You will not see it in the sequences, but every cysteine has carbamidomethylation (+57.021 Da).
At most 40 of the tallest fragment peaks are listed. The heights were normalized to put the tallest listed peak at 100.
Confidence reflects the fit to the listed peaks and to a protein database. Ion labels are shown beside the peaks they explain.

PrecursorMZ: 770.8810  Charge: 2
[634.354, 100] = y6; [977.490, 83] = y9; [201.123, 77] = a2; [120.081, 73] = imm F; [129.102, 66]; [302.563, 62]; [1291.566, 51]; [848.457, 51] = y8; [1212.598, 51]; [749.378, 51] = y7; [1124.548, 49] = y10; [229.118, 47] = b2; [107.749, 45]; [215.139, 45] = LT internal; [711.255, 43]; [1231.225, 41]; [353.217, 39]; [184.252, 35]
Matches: {"DLTSFEVDLGTTSR": 0.90}
Theoretical neutral mass: 1539.7417 Da
Share of listed intensity explained: 57%
Bonds covered: 6 of 13
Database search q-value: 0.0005
Observed mass: 1539.747 Da
Order taken from the database: D1-L2, T3-S4, L9-R14

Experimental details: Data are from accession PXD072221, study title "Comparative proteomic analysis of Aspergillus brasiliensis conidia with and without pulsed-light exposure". This one is from Aspergillus brasiliensis CBS 101740. Sample details: strain: CBS 101740; material: conidia; treatment: untreated control; dose: 0 J/cm2. The digesting enzyme was trypsin. Acquisition instrument: Q Exactive HF.